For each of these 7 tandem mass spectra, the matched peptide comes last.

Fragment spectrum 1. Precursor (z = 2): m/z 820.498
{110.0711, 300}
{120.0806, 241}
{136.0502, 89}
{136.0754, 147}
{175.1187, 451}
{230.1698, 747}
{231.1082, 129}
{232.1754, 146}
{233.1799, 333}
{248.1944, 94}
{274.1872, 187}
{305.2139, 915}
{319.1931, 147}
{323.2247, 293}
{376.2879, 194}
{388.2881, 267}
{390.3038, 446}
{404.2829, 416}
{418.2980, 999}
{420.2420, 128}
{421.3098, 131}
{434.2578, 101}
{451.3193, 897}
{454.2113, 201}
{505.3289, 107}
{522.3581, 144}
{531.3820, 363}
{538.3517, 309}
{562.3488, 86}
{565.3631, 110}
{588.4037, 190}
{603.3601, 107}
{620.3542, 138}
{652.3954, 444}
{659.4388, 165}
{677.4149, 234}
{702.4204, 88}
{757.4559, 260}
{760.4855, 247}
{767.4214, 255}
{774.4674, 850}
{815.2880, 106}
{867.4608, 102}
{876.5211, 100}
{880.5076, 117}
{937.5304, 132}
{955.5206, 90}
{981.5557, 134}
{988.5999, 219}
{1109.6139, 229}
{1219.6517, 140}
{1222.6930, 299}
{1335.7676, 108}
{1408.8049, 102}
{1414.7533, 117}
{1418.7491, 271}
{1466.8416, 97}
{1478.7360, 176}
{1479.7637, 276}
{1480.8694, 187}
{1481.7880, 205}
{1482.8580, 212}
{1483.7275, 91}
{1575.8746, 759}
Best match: (tmtpro)-ILGATIDNSK(tmtpro), confident
Modified residues: a TMTpro tag on the N-terminus and a TMTpro tag on K10; Theoretical neutral mass: 1638.9802 Da; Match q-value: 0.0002; From protein: Keratin, type I cytoskeletal 19 (Krt19, P19001); Location: 144-153
Annotated peaks:
{110.0711, 300} ?
{120.0806, 241} ?
{136.0502, 89} ?
{136.0754, 147} ?
{175.1187, 451} ?
{230.1698, 747} ?
{231.1082, 129} ?
{232.1754, 146} ?
{233.1799, 333} ?
{248.1944, 94} ?
{274.1872, 187} ?
{305.2139, 915} whole tag
{319.1931, 147} ?
{323.2247, 293} ?
{376.2879, 194} ?
{388.2881, 267} ?
{390.3038, 446} a1
{404.2829, 416} ?
{418.2980, 999} b1
{420.2420, 128} ?
{421.3098, 131} ?
{434.2578, 101} ?
{451.3193, 897} y1
{454.2113, 201} ?
{505.3289, 107} ?
{522.3581, 144} ?
{531.3820, 363} b2
{538.3517, 309} y2
{562.3488, 86} ?
{565.3631, 110} ?
{588.4037, 190} b3
{603.3601, 107} ?
{620.3542, 138} ?
{652.3954, 444} y3
{659.4388, 165} b4
{677.4149, 234} ?
{702.4204, 88} ?
{757.4559, 260} ?
{760.4855, 247} b5
{767.4214, 255} y4
{774.4674, 850} ?
{815.2880, 106} ?
{867.4608, 102} ?
{876.5211, 100} ?
{880.5076, 117} y5
{937.5304, 132} ?
{955.5206, 90} ?
{981.5557, 134} y6
{988.5999, 219} b7
{1109.6139, 229} y8
{1219.6517, 140} ?
{1222.6930, 299} y9
{1335.7676, 108} ?
{1408.8049, 102} ?
{1414.7533, 117} ?
{1418.7491, 271} ?
{1466.8416, 97} ?
{1478.7360, 176} ?
{1479.7637, 276} ?
{1480.8694, 187} ?
{1481.7880, 205} ?
{1482.8580, 212} ?
{1483.7275, 91} ?
{1575.8746, 759} ?

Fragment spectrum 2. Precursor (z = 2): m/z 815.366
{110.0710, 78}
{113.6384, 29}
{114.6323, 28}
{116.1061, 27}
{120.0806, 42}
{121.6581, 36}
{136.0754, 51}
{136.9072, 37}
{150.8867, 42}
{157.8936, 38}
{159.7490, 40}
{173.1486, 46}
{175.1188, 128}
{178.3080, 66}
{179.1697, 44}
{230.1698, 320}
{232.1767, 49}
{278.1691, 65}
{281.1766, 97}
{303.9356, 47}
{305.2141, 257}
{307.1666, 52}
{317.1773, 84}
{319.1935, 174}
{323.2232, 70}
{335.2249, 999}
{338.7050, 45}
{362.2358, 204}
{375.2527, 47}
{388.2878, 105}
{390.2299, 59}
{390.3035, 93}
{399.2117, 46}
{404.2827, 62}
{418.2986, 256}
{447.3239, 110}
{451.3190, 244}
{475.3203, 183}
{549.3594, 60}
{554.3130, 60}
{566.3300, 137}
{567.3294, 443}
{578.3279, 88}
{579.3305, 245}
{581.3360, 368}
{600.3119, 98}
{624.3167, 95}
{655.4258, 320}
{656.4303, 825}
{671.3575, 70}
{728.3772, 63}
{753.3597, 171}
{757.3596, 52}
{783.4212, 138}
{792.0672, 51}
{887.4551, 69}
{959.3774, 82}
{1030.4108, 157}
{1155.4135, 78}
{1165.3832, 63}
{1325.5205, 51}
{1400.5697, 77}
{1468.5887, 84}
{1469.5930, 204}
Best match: [+304.2071]-GIC[+45.9877]EC[+45.9877]GAC[+45.9877]K[+304.2071], probable
From protein: Integrin beta-1 (Itgb1, P09055); Location: 611-619
Annotated peaks:
{110.0710, 78} ?
{113.6384, 29} ?
{114.6323, 28} ?
{116.1061, 27} ?
{120.0806, 42} ?
{121.6581, 36} ?
{136.0754, 51} ?
{136.9072, 37} ?
{150.8867, 42} ?
{157.8936, 38} ?
{159.7490, 40} ?
{173.1486, 46} ?
{175.1188, 128} ?
{178.3080, 66} ?
{179.1697, 44} ?
{230.1698, 320} ?
{232.1767, 49} ?
{278.1691, 65} ?
{281.1766, 97} ?
{303.9356, 47} ?
{305.2141, 257} whole tag
{307.1666, 52} ?
{317.1773, 84} ?
{319.1935, 174} ?
{323.2232, 70} ?
{335.2249, 999} ?
{338.7050, 45} ?
{362.2358, 204} b1
{375.2527, 47} ?
{388.2878, 105} ?
{390.2299, 59} ?
{390.3035, 93} ?
{399.2117, 46} ?
{404.2827, 62} ?
{418.2986, 256} ?
{447.3239, 110} a2
{451.3190, 244} y1
{475.3203, 183} b2
{549.3594, 60} ?
{554.3130, 60} ?
{566.3300, 137} ?
{567.3294, 443} ?
{578.3279, 88} ?
{579.3305, 245} ?
{581.3360, 368} ?
{600.3119, 98} y2
{624.3167, 95} b3
{655.4258, 320} ?
{656.4303, 825} ?
{671.3575, 70} y3
{728.3772, 63} y4
{753.3597, 171} b4
{757.3596, 52} ?
{783.4212, 138} ?
{792.0672, 51} ?
{887.4551, 69} ?
{959.3774, 82} b6
{1030.4108, 157} b7
{1155.4135, 78} y7
{1165.3832, 63} ?
{1325.5205, 51} ?
{1400.5697, 77} ?
{1468.5887, 84} ?
{1469.5930, 204} ?

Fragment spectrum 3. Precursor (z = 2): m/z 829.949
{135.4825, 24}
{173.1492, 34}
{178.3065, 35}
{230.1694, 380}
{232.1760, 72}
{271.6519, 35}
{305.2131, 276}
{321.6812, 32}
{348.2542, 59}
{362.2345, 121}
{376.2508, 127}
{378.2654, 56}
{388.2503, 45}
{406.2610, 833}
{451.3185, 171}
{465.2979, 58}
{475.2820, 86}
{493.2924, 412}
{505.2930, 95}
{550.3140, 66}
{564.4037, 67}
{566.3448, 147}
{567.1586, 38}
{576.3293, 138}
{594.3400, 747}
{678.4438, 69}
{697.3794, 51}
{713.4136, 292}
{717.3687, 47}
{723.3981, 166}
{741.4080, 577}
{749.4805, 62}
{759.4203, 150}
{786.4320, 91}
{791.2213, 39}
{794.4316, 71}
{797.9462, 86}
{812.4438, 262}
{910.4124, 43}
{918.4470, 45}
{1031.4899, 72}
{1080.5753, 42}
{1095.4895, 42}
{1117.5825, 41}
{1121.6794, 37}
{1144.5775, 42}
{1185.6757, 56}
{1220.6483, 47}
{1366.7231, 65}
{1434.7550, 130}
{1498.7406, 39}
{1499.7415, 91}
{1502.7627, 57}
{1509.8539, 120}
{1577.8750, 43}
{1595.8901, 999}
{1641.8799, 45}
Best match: (tmtpro)-AEM(ox)EEANIK(tmtpro), probable
Modified residues: a TMTpro tag on the N-terminus, oxidation on M3 and a TMTpro tag on K9; Theoretical neutral mass: 1657.8842 Da; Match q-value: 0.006; From protein: Dehydrogenase/reductase SDR family member 7B (Dhrs7b, Q99J47); Location: 221-229
Annotated peaks:
{135.4825, 24} ?
{173.1492, 34} ?
{178.3065, 35} ?
{230.1694, 380} ?
{232.1760, 72} ?
{271.6519, 35} ?
{305.2131, 276} whole tag
{321.6812, 32} ?
{348.2542, 59} a1
{362.2345, 121} ?
{376.2508, 127} b1
{378.2654, 56} ?
{388.2503, 45} ?
{406.2610, 833} ?
{451.3185, 171} y1
{465.2979, 58} ?
{475.2820, 86} ?
{493.2924, 412} ?
{505.2930, 95} b2
{550.3140, 66} ?
{564.4037, 67} y2
{566.3448, 147} ?
{567.1586, 38} ?
{576.3293, 138} ?
{594.3400, 747} ?
{678.4438, 69} y3
{697.3794, 51} ?
{713.4136, 292} ?
{717.3687, 47} b4-64
{723.3981, 166} ?
{741.4080, 577} ?
{749.4805, 62} y4
{759.4203, 150} ?
{786.4320, 91} ?
{791.2213, 39} ?
{794.4316, 71} ?
{797.9462, 86} prec-64^2
{812.4438, 262} ?
{910.4124, 43} b5
{918.4470, 45} ?
{1031.4899, 72} b7-64
{1080.5753, 42} ?
{1095.4895, 42} b7
{1117.5825, 41} ?
{1121.6794, 37} ?
{1144.5775, 42} b8-64
{1185.6757, 56} ?
{1220.6483, 47} ?
{1366.7231, 65} ?
{1434.7550, 130} ?
{1498.7406, 39} ?
{1499.7415, 91} ?
{1502.7627, 57} ?
{1509.8539, 120} ?
{1577.8750, 43} ?
{1595.8901, 999} ?
{1641.8799, 45} ?

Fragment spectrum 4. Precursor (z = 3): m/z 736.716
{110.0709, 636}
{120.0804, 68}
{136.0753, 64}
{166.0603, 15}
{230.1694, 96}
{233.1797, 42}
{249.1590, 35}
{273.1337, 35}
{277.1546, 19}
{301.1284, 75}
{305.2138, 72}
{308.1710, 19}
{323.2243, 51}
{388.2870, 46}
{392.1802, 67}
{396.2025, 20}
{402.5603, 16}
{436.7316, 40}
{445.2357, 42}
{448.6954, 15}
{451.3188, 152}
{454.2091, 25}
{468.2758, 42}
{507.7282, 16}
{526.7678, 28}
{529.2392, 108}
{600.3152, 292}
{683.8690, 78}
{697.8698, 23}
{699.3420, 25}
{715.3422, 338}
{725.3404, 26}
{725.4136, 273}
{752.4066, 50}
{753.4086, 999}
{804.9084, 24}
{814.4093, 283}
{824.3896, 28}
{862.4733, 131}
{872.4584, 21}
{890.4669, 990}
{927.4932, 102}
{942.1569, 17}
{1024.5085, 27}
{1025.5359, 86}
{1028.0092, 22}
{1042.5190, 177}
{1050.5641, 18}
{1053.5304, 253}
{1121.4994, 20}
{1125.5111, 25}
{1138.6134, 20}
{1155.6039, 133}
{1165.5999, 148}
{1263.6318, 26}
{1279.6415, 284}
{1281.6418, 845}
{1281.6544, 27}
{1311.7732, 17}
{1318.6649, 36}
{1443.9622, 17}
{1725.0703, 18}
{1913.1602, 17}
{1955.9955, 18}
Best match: [+304.2071]-YDGIHYLDIVDC[+45.9877]K[+304.2071], probable
From protein: Titin (Ttn, A2ASS6); Location: 1897-1909
Annotated peaks:
{110.0709, 636} Imm-H
{120.0804, 68} ?
{136.0753, 64} Imm-Y
{166.0603, 15} ?
{230.1694, 96} ?
{233.1797, 42} ?
{249.1590, 35} YL-28 internal
{273.1337, 35} HY-28 internal
{277.1546, 19} YL internal
{301.1284, 75} HY internal
{305.2138, 72} whole tag
{308.1710, 19} GIH internal
{323.2243, 51} ?
{388.2870, 46} ?
{392.1802, 67} YLD internal
{396.2025, 20} ?
{402.5603, 16} ?
{436.7316, 40} b5-18^2
{445.2357, 42} ?
{448.6954, 15} ?
{451.3188, 152} y1
{454.2091, 25} ?
{468.2758, 42} b1
{507.7282, 16} ?
{526.7678, 28} ?
{529.2392, 108} HYLD internal
{600.3152, 292} y2
{683.8690, 78} ?
{697.8698, 23} b9^2
{699.3420, 25} ?
{715.3422, 338} y3
{725.3404, 26} ?
{725.4136, 273} a4
{752.4066, 50} ?
{753.4086, 999} b4
{804.9084, 24} b11^2
{814.4093, 283} y4
{824.3896, 28} ?
{862.4733, 131} a5
{872.4584, 21} b5-18
{890.4669, 990} b5
{927.4932, 102} y5
{942.1569, 17} ?
{1024.5085, 27} y6-18
{1025.5359, 86} a6
{1028.0092, 22} ?
{1042.5190, 177} y6
{1050.5641, 18} ?
{1053.5304, 253} b6
{1121.4994, 20} ?
{1125.5111, 25} ?
{1138.6134, 20} ?
{1155.6039, 133} y7
{1165.5999, 148} ?
{1263.6318, 26} b8-18
{1279.6415, 284} ?
{1281.6418, 845} b8
{1281.6544, 27} ?
{1311.7732, 17} ?
{1318.6649, 36} y8
{1443.9622, 17} ?
{1725.0703, 18} ?
{1913.1602, 17} ?
{1955.9955, 18} ?

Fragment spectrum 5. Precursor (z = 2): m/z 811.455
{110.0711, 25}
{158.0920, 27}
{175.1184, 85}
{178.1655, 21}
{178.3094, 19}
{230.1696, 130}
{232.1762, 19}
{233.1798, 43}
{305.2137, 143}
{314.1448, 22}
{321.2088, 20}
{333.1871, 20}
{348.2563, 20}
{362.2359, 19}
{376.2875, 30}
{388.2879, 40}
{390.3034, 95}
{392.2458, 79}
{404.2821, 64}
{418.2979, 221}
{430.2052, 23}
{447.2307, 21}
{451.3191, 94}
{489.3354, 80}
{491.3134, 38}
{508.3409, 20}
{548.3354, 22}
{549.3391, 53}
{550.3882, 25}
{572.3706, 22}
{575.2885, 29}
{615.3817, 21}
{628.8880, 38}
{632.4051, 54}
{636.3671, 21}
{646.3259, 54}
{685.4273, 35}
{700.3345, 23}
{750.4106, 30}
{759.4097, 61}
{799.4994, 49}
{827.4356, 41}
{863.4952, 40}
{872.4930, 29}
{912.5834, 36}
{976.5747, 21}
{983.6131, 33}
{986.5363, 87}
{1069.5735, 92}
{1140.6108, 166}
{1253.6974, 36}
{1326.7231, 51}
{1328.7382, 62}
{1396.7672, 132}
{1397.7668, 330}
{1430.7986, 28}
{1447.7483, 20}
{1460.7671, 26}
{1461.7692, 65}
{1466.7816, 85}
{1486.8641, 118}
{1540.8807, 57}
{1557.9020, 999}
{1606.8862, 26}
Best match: (tmtpro)-LAM(ox)NILAQNASR, confident
Modified residues: a TMTpro tag on the N-terminus and oxidation on M3; Theoretical neutral mass: 1620.8942 Da; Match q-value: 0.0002; From protein: 1-phosphatidylinositol 4,5-bisphosphate phosphodiesterase beta-3 (Plcb3, P51432); Location: 138-149
Annotated peaks:
{110.0711, 25} ?
{158.0920, 27} y1-17
{175.1184, 85} y1
{178.1655, 21} ?
{178.3094, 19} ?
{230.1696, 130} ?
{232.1762, 19} ?
{233.1798, 43} ?
{305.2137, 143} whole tag
{314.1448, 22} AQN internal
{321.2088, 20} ?
{333.1871, 20} y3
{348.2563, 20} ?
{362.2359, 19} ?
{376.2875, 30} ?
{388.2879, 40} ?
{390.3034, 95} a1
{392.2458, 79} ?
{404.2821, 64} ?
{418.2979, 221} b1
{430.2052, 23} y4-17
{447.2307, 21} y4
{451.3191, 94} ?
{489.3354, 80} b2
{491.3134, 38} ?
{508.3409, 20} ?
{548.3354, 22} ?
{549.3391, 53} ?
{550.3882, 25} ?
{572.3706, 22} b3-64
{575.2885, 29} y5
{615.3817, 21} ?
{628.8880, 38} ?
{632.4051, 54} ?
{636.3671, 21} b3
{646.3259, 54} y6
{685.4273, 35} ?
{700.3345, 23} ?
{750.4106, 30} b4
{759.4097, 61} y7
{799.4994, 49} b5-64
{827.4356, 41} ?
{863.4952, 40} b5
{872.4930, 29} y8
{912.5834, 36} b6-64
{976.5747, 21} b6
{983.6131, 33} b7-64
{986.5363, 87} y9
{1069.5735, 92} y10-64
{1140.6108, 166} y11-64
{1253.6974, 36} ?
{1326.7231, 51} ?
{1328.7382, 62} ?
{1396.7672, 132} ?
{1397.7668, 330} ?
{1430.7986, 28} ?
{1447.7483, 20} ?
{1460.7671, 26} ?
{1461.7692, 65} ?
{1466.7816, 85} ?
{1486.8641, 118} ?
{1540.8807, 57} ?
{1557.9020, 999} ?
{1606.8862, 26} ?

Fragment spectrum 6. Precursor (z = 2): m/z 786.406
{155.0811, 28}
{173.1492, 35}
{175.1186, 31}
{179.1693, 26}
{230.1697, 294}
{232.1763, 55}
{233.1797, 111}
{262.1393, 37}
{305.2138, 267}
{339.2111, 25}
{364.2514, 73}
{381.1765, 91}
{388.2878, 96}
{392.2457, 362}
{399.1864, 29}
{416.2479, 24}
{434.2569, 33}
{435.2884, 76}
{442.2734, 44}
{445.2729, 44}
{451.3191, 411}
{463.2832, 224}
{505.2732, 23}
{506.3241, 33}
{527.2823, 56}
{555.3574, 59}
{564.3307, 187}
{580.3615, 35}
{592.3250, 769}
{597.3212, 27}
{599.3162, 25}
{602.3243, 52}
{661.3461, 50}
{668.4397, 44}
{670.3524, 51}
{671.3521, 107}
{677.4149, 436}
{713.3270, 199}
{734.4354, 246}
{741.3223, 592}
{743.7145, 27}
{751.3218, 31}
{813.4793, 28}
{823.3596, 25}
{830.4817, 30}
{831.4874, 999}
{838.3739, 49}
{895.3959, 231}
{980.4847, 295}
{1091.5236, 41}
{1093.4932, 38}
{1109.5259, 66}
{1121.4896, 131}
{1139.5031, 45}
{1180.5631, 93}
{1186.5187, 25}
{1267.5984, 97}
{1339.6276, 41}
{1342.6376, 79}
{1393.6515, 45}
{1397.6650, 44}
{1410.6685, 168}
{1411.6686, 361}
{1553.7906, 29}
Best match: [+304.2071]-SAEC[+45.9877]PGPEK[+304.2071], probable
From protein: Fetuin-B (Fetub, Q9QXC1); Location: 371-379
Annotated peaks:
{155.0811, 28} PG internal
{173.1492, 35} ?
{175.1186, 31} ?
{179.1693, 26} ?
{230.1697, 294} ?
{232.1763, 55} ?
{233.1797, 111} ?
{262.1393, 37} ?
{305.2138, 267} whole tag
{339.2111, 25} ?
{364.2514, 73} a1
{381.1765, 91} PGPE internal
{388.2878, 96} ?
{392.2457, 362} b1
{399.1864, 29} ?
{416.2479, 24} y5^2
{434.2569, 33} ?
{435.2884, 76} a2
{442.2734, 44} ?
{445.2729, 44} b2-18
{451.3191, 411} y1
{463.2832, 224} b2
{505.2732, 23} ?
{506.3241, 33} ?
{527.2823, 56} ?
{555.3574, 59} ?
{564.3307, 187} a3
{580.3615, 35} y2
{592.3250, 769} b3
{597.3212, 27} ?
{599.3162, 25} ?
{602.3243, 52} ?
{661.3461, 50} ?
{668.4397, 44} ?
{670.3524, 51} ?
{671.3521, 107} ?
{677.4149, 436} y3
{713.3270, 199} a4
{734.4354, 246} y4
{741.3223, 592} b4
{743.7145, 27} ?
{751.3218, 31} ?
{813.4793, 28} y5-18
{823.3596, 25} ?
{830.4817, 30} ?
{831.4874, 999} y5
{838.3739, 49} b5
{895.3959, 231} b6
{980.4847, 295} y6
{1091.5236, 41} y7-18
{1093.4932, 38} a8
{1109.5259, 66} y7
{1121.4896, 131} b8
{1139.5031, 45} ?
{1180.5631, 93} y8
{1186.5187, 25} ?
{1267.5984, 97} ?
{1339.6276, 41} ?
{1342.6376, 79} ?
{1393.6515, 45} ?
{1397.6650, 44} ?
{1410.6685, 168} ?
{1411.6686, 361} ?
{1553.7906, 29} ?

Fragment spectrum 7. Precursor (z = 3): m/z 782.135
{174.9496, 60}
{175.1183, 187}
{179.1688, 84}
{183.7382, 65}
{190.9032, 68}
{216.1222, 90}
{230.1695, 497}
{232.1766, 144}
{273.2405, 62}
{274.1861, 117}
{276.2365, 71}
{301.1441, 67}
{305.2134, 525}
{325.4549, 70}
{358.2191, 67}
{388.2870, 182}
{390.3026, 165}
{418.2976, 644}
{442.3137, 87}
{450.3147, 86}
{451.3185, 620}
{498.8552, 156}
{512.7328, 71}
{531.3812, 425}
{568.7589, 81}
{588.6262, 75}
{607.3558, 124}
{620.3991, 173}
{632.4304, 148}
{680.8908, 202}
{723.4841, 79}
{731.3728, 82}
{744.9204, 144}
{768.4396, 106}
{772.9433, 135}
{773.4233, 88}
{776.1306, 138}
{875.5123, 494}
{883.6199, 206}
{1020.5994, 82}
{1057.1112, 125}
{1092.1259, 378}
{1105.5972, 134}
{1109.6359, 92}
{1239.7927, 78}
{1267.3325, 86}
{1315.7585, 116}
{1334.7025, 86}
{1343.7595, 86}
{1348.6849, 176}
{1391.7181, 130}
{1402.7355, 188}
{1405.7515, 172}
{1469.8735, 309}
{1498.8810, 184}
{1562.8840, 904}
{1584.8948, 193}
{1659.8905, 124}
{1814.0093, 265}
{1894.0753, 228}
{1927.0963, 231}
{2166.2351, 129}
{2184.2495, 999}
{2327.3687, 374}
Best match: (tmtpro)-LITQDTENELK(tmtpro)K(tmtpro), confident
Modified residues: a TMTpro tag on the N-terminus, a TMTpro tag on K11 and a TMTpro tag on K12; Theoretical neutral mass: 2343.3831 Da; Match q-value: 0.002
Annotated peaks:
{174.9496, 60} ?
{175.1183, 187} ?
{179.1688, 84} ?
{183.7382, 65} ?
{190.9032, 68} ?
{216.1222, 90} ?
{230.1695, 497} ?
{232.1766, 144} ?
{273.2405, 62} ?
{274.1861, 117} ?
{276.2365, 71} ?
{301.1441, 67} ?
{305.2134, 525} whole tag
{325.4549, 70} ?
{358.2191, 67} ?
{388.2870, 182} ?
{390.3026, 165} a1
{418.2976, 644} b1
{442.3137, 87} y2^2
{450.3147, 86} ?
{451.3185, 620} y1
{498.8552, 156} y3^2
{512.7328, 71} ?
{531.3812, 425} b2
{568.7589, 81} ?
{588.6262, 75} ?
{607.3558, 124} ?
{620.3991, 173} y5^2
{632.4304, 148} b3
{680.8908, 202} ?
{723.4841, 79} ?
{731.3728, 82} ?
{744.9204, 144} ?
{768.4396, 106} ?
{772.9433, 135} ?
{773.4233, 88} ?
{776.1306, 138} prec-18^3
{875.5123, 494} b5
{883.6199, 206} y2
{1020.5994, 82} ?
{1057.1112, 125} ?
{1092.1259, 378} ?
{1105.5972, 134} b7
{1109.6359, 92} ?
{1239.7927, 78} y5
{1267.3325, 86} ?
{1315.7585, 116} ?
{1334.7025, 86} ?
{1343.7595, 86} ?
{1348.6849, 176} b9
{1391.7181, 130} ?
{1402.7355, 188} ?
{1405.7515, 172} ?
{1469.8735, 309} y7
{1498.8810, 184} ?
{1562.8840, 904} ?
{1584.8948, 193} y8
{1659.8905, 124} ?
{1814.0093, 265} y10
{1894.0753, 228} b11
{1927.0963, 231} y11
{2166.2351, 129} ?
{2184.2495, 999} ?
{2327.3687, 374} ?

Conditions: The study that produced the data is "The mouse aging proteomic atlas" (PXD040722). Biological source: Mus musculus. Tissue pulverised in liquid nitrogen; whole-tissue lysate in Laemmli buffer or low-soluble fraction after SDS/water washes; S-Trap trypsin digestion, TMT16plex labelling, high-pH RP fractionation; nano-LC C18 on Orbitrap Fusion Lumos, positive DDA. The protease used was trypsin. Measurements were performed with Orbitrap Fusion Lumos as the instrument.